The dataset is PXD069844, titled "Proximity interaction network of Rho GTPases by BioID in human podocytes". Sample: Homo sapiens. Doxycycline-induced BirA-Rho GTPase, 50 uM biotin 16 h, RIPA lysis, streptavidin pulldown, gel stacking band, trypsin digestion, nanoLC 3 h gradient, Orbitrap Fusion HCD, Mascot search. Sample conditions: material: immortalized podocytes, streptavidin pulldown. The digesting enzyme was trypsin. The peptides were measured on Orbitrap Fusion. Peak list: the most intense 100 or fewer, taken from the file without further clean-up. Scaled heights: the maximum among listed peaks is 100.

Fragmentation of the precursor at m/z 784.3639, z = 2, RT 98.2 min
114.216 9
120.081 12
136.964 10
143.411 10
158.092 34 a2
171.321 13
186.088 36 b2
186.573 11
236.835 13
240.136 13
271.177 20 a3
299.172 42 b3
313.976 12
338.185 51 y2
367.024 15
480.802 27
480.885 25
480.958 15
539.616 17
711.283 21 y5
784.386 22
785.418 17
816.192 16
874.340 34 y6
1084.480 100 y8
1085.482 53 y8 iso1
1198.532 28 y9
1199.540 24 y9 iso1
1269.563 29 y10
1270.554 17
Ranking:
1) NALANPLYC[+58.0055]PDYR | almost certain, 99%
Molecular formula: C69H102N18O22S
Calculated monoisotopic mass: 1566.7137 Da
Precursor error: -0.3 ppm
Explained intensity: 63%
Cleavages seen: 7 of 12
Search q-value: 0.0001